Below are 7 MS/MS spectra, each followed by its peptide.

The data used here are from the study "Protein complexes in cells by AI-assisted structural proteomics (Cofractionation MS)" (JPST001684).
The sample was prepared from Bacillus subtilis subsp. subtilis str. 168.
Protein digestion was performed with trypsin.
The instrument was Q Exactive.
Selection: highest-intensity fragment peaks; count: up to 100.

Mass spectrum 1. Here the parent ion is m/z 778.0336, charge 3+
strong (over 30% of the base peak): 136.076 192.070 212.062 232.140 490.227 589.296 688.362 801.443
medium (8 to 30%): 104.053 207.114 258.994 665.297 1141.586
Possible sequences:
1. EHNQGVAYLDDGTMIVVEEGR (fairly confident, 90%)
PTMs: none | Molecular formula: C98H154N28O36S | Calculated mass: 2331.0801 Da | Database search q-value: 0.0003 | From protein: Uncharacterized PIN and TRAM-domain containing protein YacL (yacL, Q06754)
Assignments:
ion	m/z
M immonium	104.05
Y immonium	136.08
y2	232.14
y4	490.23
y5	589.30
b6	665.30
y6	688.36
y7	801.44

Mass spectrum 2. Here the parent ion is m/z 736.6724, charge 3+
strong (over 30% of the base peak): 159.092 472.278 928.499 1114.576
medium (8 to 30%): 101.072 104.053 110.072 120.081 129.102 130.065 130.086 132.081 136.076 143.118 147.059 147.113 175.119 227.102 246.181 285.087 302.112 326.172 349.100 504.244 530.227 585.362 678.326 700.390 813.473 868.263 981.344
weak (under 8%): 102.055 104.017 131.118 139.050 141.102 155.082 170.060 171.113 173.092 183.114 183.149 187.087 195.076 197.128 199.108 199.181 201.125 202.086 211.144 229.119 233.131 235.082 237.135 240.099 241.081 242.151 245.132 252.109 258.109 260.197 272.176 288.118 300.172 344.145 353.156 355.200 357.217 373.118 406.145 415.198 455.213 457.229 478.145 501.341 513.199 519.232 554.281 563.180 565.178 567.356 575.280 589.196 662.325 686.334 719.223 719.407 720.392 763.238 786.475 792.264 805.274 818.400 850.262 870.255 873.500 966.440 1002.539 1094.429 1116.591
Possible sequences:
1. C[+71.0371]C[+71.0371]ESGDMLIWDIDLPEVK (fairly confident, 90%)
From protein: Diaminopimelate decarboxylase (lysA, P23630)
Assignments:
ion	m/z
E immonium	102.06
M immonium	104.05
y1-H2O	129.10
y1-NH3	130.09
a1	147.06
y1	147.11
W immonium	159.09
internal LP-CO	183.15
internal PE-CO	199.11
internal DI-CO	201.13
internal LP	211.14
internal PE	227.10
internal DI	229.12
internal ML	245.13
y2	246.18
internal IW-CO	272.18
internal IW	300.17
internal WD	302.11
internal DLP	326.17
internal DID	344.15
b2	349.10
y3-H2O	357.22
internal IWD	415.20
internal DLPE	455.21
internal DIDL	457.23
y4	472.28
b3	478.15
internal WDID	530.23
b4	565.18
y5-H2O	567.36
y5	585.36
y6	700.39
y7	813.47
b7-H2O	850.26
b7	868.26
y8	928.50
b8	981.34
b9	1094.43
y9	1114.58

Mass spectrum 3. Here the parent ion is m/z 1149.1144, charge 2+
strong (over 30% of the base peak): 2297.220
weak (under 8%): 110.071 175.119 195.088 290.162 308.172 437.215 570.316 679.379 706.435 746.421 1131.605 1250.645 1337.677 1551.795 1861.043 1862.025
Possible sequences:
1. HGIEPVITLSHFEMPLHLAR (fairly confident, 90%)
PTMs: none | Molecular formula: C105H165N29O27S | Calculated mass: 2296.2150 Da | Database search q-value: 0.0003 | From protein: Aryl-phospho-beta-D-glucosidase BglA (bglA, P42973)
Assignments:
ion	m/z
H immonium	110.07
y1	175.12
b2	195.09
b3-H2O	290.16
b3	308.17
b4	437.22
y6	706.44
b7	746.42
y10	1250.65
y11	1337.68
precursor	2297.22

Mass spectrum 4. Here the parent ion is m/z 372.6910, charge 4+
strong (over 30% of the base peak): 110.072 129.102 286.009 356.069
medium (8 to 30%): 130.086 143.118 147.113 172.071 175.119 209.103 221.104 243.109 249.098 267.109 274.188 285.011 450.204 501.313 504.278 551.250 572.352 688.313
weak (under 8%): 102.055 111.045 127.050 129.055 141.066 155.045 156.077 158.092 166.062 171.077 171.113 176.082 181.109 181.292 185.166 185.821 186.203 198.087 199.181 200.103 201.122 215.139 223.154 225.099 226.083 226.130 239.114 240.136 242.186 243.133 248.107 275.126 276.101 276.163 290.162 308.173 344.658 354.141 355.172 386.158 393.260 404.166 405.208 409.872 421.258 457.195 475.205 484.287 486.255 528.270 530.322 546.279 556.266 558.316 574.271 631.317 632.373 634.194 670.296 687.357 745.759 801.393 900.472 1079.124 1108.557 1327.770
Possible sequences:
1. IEHHAVLHTC[+71.0371]EK (fairly confident, 90%)
From protein: Putative cysteine desulfurase IscS 1 (iscS1, O34599)
Assignments:
ion	m/z
E immonium	102.06
H immonium	110.07
y1-H2O	129.10
y1-NH3	130.09
y1	147.11
a2	215.14
b2	243.13
internal HAV	308.17
y5^2	344.66
internal EHH-H2O	386.16
internal EHH	404.17
internal HAVL	421.26
y3	450.20
internal EHHA	475.21
y8^2	486.26
y4	551.25
y5-H2O	670.30
b6	687.36
y5	688.31
y6	801.39
y9	1108.56

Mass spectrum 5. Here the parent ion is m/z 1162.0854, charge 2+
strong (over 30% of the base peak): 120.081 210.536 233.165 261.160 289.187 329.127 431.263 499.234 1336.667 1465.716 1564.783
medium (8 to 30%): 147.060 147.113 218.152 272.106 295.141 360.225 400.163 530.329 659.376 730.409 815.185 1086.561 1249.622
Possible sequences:
1. FIVGPC[+71.0371]AVESYEQVAEVAAAAK (fairly confident, 90%)
From protein: Protein AroA(G) (aroA, P39912)
Assignments:
ion	m/z
F immonium	120.08
y1	147.11
y2	218.15
a2	233.17
b2	261.16
internal PC[+71.0371]	272.11
y3	289.19
internal GPC[+71.0371]	329.13
b3	360.23
internal GPC[+71.0371]A	400.16
y5	431.26
y6	530.33
y7	659.38
y8	730.41
y11	1086.56
y12	1249.62
y13	1336.67
y14	1465.72
y15	1564.78

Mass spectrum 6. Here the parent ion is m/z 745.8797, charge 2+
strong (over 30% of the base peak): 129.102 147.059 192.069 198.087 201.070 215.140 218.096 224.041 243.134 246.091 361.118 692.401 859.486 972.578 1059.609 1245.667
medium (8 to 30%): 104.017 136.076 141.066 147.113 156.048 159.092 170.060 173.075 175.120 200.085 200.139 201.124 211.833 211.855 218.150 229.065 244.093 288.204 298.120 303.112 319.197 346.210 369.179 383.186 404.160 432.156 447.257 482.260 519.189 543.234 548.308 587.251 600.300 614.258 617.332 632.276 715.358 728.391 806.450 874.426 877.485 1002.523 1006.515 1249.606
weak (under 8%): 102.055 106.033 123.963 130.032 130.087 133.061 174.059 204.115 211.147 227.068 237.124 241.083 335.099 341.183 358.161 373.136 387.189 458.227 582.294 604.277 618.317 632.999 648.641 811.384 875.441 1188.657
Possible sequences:
1. AC[+71.0371]GESIIPTTTGAAK (fairly confident, 90%)
From protein: Glyceraldehyde-3-phosphate dehydrogenase 2 (gapB, O34425)
Assignments:
ion	m/z
E immonium	102.06
y1-H2O	129.10
y1-NH3	130.09
y1	147.11
y2-H2O	200.14
y2-NH3	201.12
a2	218.10
y2	218.15
b2	246.09
b3	303.11
y4	346.21
internal C[+71.0371]GE	361.12
internal GESI	387.19
a4	404.16
b4	432.16
y5	447.26
internal PTTTG	458.23
b5	519.19
y6	548.31
a6	604.28
b6-H2O	614.26
b6	632.28
y8-H2O	728.39
y9	859.49
y10	972.58
y11	1059.61
y12	1188.66
y13	1245.67

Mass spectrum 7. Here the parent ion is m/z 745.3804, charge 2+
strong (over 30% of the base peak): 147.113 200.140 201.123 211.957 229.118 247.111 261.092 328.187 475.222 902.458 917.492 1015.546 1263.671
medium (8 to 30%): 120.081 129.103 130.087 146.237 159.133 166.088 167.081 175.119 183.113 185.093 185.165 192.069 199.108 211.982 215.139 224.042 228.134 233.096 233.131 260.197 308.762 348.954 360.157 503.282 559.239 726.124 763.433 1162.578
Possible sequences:
1. DLVM[+15.9949]IANDVNEIK (confident, 99%)
PTMs: oxidation on M4 | Molecular formula: C63H108N16O23S | Calculated mass: 1488.7494 Da | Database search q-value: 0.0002 | From protein: DNA polymerase III PolC-type (polC, P13267)
Assignments:
ion	m/z
y1-H2O	129.10
y1-NH3	130.09
y1	147.11
a2	201.12
b2	229.12
internal VM[+15.9949]	247.11
y2	260.20
b3	328.19
b4	475.22
y4	503.28
y8	902.46
y9	1015.55
y10	1162.58